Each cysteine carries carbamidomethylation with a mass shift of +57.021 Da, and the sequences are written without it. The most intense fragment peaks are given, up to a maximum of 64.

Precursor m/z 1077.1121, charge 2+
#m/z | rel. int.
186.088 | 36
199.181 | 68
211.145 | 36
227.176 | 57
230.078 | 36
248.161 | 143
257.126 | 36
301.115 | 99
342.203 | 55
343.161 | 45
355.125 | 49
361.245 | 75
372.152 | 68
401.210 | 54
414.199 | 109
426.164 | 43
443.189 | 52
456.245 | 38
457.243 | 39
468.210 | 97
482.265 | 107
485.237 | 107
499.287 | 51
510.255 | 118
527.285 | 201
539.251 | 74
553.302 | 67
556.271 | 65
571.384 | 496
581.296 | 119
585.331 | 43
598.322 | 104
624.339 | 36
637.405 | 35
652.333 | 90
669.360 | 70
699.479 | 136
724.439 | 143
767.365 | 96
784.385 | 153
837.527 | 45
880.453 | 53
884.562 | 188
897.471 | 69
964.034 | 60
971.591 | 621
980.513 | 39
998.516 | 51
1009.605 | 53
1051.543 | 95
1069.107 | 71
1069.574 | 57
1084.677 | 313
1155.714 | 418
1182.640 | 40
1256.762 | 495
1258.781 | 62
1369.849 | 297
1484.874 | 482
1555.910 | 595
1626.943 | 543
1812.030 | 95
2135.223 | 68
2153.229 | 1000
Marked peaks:
- y2 +TK, 248.161
- y3 +I, 361.245
- y5 +PL, 571.384
- y6 +K, 699.479
- y8 +GQ, 884.562
- y9 +S, 971.591
- y10 +I, 1084.677
- y11 +A, 1155.714
- y12 +T, 1256.762
- y13 +L, 1369.849
- y14 +D, 1484.874
- y15 +A, 1555.910
- y16 +A, 1626.943
- y18 +NA, 1812.030
- y19²⁺ +D, 964.034
- b2 +LL, 227.176
- b3 +D, 342.203
- b4 +N, 456.245
- b5 +A, 527.285
- b6 +A, 598.322
- b7 +A, 669.360
- b8 +D, 784.385
- b9 +L, 897.471
- b10 +T, 998.516
- b12 +AI, 1182.640
- b5-NH3, 510.255
- b6-NH3, 581.296
- b7-NH3, 652.333
- b8-NH3, 767.365
- b10-H2O, 980.513
- b11-H2O, 1051.543
- a2, 199.181
- a5, 499.287
- p, 2153.229
- internal-NA, 186.088
- internal-PL, 211.145
- internal-DN, 230.078
- internal-NAA, 257.126
- internal-DNA, 301.115
- internal-LDN, 343.161
- internal-DNAA, 372.152
- internal-LDNA, 414.199
Rank 1: LLDNAAADLTAISGQKPLITK
Reliability: confident
Molecular formula: C95H165N25O31 | Calculated mass: 2152.2103 Da | Mass error: -0.3 ppm | Matched intensity: 85% | Bond coverage: 16 of 20 | Measured neutral mass: 2152.210 Da | Residues whose order the peaks leave open: G14-Q15, P17-L18, T20-K21

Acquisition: Taxon: Enterobacter cloacae. Sample conditions: strain: ATCC 23355; material: cell lysate; extract: streptavidin enrichment of click-labelled proteins. Digested with trypsin. The instrument was Q Exactive Plus. Fragment m/z values are singly charged equivalents where a charge could be assigned, and as recorded otherwise.